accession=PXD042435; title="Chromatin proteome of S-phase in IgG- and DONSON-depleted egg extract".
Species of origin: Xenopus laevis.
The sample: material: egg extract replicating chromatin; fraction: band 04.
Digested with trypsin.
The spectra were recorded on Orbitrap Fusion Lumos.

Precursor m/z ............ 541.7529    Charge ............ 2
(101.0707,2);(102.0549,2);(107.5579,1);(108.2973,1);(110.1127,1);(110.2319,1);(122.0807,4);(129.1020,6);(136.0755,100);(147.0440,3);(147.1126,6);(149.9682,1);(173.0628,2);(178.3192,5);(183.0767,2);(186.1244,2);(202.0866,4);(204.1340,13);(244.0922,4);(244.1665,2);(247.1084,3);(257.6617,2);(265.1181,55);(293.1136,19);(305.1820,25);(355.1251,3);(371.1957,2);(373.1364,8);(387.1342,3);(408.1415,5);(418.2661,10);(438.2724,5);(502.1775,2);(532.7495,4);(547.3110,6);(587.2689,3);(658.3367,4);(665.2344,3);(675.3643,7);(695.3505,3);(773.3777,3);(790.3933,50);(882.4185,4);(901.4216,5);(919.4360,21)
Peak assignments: immonium Y (136.0755); a2+ (265.1181); y7+ (790.3933); y3+ (305.1820); y8+ (919.4360); b2+ (293.1136); y2+ (204.1340); y4+ (418.2661); internal EDQ (373.1364); y6+ (675.3643); y1+ (147.1126); y1-H2O+ (129.1020); y5+ (547.3110); y8-H2O+ (901.4216); b3+ (408.1415); y6-NH3+ (658.3367); internal DQ (244.0922); precursor-H2O++ (532.7495); internal EDQ-H2O (355.1251); b5+ (665.2344); y2-H2O+ (186.1244); internal EDQE (502.1775); immonium E (102.0549); immonium Q (101.0707)
Leading candidate: YEDQEITGK (85%); alternatively YEDQELTGK (15%)
The I/L forms fit the peaks equally well.
Monoisotopic mass: 1081.4928 Da
Share of listed intensity explained: 87%
Bonds covered: 8 of 8
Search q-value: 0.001
Measured neutral mass: 1081.491 Da
Order not fixed by the main ion series: none